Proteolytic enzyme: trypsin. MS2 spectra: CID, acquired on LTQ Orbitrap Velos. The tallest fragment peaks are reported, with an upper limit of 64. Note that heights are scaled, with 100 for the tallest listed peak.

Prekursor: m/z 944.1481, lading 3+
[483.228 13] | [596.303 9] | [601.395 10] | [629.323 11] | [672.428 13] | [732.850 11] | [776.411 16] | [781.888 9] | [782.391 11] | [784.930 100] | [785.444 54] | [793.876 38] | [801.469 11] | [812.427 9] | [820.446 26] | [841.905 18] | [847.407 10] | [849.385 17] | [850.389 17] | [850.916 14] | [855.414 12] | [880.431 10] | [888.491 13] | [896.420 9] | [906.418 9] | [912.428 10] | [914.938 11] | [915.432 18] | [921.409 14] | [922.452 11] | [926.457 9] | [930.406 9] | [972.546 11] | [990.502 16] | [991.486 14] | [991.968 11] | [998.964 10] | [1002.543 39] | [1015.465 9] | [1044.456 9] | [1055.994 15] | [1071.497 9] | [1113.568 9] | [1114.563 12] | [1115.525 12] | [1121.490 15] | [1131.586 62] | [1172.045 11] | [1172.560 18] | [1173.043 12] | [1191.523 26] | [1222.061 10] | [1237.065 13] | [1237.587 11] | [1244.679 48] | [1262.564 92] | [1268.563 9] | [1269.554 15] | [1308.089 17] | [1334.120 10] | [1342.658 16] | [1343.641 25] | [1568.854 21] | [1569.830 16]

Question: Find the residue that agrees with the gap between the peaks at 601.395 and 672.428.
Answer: The gap amounts to 71.033; the matching residue is alanine (A) at residue mass 71.037.

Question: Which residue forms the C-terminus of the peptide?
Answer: Lysine, i.e. K.

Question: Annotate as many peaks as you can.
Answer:
- y5, 601.395
- y6 +A, 672.428
- y7 +E, 801.469
- y8 +S, 888.491
- y9 +N, 1002.543
- y10 +E, 1131.586
- y11 +L, 1244.679
- y14 +PNI, 1568.854
- y14 2+, 784.930
- y15 2+ +A, 820.446
- b6, 629.323
- b9 +GDE, 930.406
- b11 +GG, 1044.456
- b12 +F, 1191.523
- b13 +A, 1262.564
- b16 2+ +PNI, 793.876
- b18 2+ +LE, 914.938
- b20 2+ +NS, 1015.465
- b22 2+ +EA, 1115.525
- b23 2+ +L, 1172.045
- b26 2+ +ELV, 1342.658
- y10-H2O, 1113.568
- y10-NH3, 1114.563
- y14-NH3 2+, 776.411
- b17-NH3 2+, 841.905
- b18-NH3 2+, 906.418
- b21-NH3 2+, 1071.497
- b26-NH3 2+, 1334.120
- b18 2+ M+1, 915.432

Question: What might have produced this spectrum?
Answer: KDATNVGDEGGFAPNILENSEALELVK (probable, 90%)

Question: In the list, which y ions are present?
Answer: y5, y6, y7, y8, y9, y10, y11, y14 and y15.

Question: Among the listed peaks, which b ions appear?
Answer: b6, b9, b11, b12, b13, b16, b18, b20, b22, b23 and b26.

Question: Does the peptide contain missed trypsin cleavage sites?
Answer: Missed cleavages: 1; C-terminal to K1.

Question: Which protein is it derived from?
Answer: Gamma-enolase (ENO2, P09104), residues 202 to 228.